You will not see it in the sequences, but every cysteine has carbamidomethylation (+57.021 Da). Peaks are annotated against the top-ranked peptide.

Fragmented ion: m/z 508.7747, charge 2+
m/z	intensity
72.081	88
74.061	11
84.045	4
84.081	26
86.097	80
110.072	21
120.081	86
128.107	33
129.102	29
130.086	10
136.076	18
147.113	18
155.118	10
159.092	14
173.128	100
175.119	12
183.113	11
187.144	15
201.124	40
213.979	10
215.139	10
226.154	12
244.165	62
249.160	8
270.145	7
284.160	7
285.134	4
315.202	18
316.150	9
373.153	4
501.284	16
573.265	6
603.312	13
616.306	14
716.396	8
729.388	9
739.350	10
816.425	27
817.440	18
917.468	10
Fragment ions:
147.113	y1
244.165	y2
315.202	y3
501.284	y4
616.306	y5
729.388	y6
816.425	y7
917.468	y8
201.124	b2
129.102	y1-H2O
130.086	y1-NH3
226.154	y2-H2O
183.113	b2-H2O
270.145	b3-H2O
173.128	a2
316.150	SID internal
373.153	DWA internal
72.081	immonium V
74.061	immonium T
84.081	immonium K-NH3
86.097	immonium L/I
159.092	immonium W
What it could be: {"VTSIDWAPK": 0.99}
Modified residues: none
Molecular formula: C47H73N11O14
Precursor mass error: +1.0 ppm
Cleavages seen: 8 of 8
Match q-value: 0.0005
Taxon: Dreissena polymorpha
Observed mass: 1015.535 Da

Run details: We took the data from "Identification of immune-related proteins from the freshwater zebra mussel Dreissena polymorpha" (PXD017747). Taxonomy: Dreissena polymorpha. Protease used: trypsin. Acquisition was done on Q Exactive HF.